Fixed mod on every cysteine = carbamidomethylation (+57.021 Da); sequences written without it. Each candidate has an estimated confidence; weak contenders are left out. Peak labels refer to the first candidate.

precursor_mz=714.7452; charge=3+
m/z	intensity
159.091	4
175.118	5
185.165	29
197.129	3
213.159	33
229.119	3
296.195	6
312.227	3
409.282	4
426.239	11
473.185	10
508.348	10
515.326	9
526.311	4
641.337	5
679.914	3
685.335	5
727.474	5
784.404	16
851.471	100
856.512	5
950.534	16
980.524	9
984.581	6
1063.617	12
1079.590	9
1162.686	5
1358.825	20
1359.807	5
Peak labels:
ion	m/z
y1	175.118
y4	526.311
y5	641.337
y7	851.471
y7 2+	426.239
y8	950.534
y9	1063.617
y10	1162.686
y12	1358.825
y12 2+	679.914
b2	213.159
b3	312.227
b6	685.335
b7	784.404
b9	980.524
b10	1079.590
a2	185.165
int(VP)	197.129
int(VE)	229.119
int(VPV)	296.195
int(PVVL)	409.282
int(VEED)	473.185
int(PVVLV)	508.348
Assignment: VLVEEDVPVVLVPLDLTHR
Confidence: secure, 99%
PTMs: none
Molecular formula: C98H164N24O29
Calculated monoisotopic mass: 2141.2096 Da
Precursor error: +1.9 ppm
Bond coverage: 11 of 18
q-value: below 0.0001
Source protein: Purine nucleosidase (RAM_08280, A0A9R0NT34)
Position in protein: 180-198
Observed mass: 2141.214 Da
Order not fixed by the main ion series: V1-L2, E4-D6, P8-V9, P13-L14, L16-H18

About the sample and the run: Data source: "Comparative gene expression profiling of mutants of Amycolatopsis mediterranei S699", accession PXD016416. The sample material stems from Amycolatopsis mediterranei S699. Digestion enzyme: trypsin. MS/MS acquired on Q Exactive.